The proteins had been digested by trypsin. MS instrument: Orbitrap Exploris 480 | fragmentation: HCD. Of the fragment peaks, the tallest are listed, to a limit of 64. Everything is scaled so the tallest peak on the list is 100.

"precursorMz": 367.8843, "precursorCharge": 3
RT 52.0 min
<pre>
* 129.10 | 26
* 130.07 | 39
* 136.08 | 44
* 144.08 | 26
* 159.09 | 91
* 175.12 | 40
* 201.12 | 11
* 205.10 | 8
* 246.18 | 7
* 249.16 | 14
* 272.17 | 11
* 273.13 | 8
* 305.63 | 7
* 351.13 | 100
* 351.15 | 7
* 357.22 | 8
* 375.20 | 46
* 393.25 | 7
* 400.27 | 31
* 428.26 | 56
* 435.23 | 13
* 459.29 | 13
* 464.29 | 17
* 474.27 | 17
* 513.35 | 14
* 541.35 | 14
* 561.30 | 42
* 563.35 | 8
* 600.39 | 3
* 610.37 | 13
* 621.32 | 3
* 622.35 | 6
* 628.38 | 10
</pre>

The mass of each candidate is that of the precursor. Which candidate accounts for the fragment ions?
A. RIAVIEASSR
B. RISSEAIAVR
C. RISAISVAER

RISAISVAER, choice C. Ion matches (b and y): 1 for A, 2 for B and 8 for C.

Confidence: 99%
Ions assigned: y_1 (175.12) | y_3 (375.20) | y_4 (474.27) | y_5 (561.30) | b_3 (357.22) | b_4 (428.26) | b_5 (541.35) | b_6 (628.38) | b_6-H2O (610.37) | a_4 (400.27) | a_5 (513.35) | a_6 (600.39)